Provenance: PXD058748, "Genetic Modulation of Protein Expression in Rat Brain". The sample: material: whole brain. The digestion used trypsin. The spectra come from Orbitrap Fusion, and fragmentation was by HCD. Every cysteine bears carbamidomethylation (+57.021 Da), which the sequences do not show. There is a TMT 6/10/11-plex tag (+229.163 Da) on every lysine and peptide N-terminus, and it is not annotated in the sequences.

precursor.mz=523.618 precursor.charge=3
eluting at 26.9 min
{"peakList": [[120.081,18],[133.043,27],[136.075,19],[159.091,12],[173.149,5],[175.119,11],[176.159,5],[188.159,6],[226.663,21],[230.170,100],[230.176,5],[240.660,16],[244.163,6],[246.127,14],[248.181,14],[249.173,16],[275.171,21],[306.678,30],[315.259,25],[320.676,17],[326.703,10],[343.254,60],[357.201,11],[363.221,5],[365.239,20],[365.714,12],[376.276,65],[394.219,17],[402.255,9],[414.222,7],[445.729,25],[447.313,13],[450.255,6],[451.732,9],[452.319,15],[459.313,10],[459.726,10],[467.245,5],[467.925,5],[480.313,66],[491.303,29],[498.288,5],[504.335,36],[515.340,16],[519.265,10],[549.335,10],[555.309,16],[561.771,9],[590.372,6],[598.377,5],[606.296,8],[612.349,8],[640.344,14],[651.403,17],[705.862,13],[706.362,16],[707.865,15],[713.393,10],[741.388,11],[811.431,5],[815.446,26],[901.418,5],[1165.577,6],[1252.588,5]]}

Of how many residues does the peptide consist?
Peptide length = 9 residues.

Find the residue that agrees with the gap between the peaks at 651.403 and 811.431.
A gap of 160.028 fits cysteine (C) with carbamidomethylation, residue mass 160.031.

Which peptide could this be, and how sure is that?
REGWCFGAK (confidence 99%)

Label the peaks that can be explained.
120.081 imm(F) | 133.043 imm(C(cam)) | 159.091 imm(W) | 230.170 cleaved tag | 376.276 y1 | 447.313 y2 | 459.726 b5²⁺ | 498.288 b2-NH3 | 504.335 y3 | 555.309 b3-NH3 | 561.771 b7²⁺ | 651.403 y4 | 741.388 b4-NH3 | 811.431 y5 | 901.418 b5-NH3 | 1165.577 y8-H2O

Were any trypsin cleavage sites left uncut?
Total missed: 1 (after R1).

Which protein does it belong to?
Proline dehydrogenase (Prodh, F1MAR6), residues 458 to 466.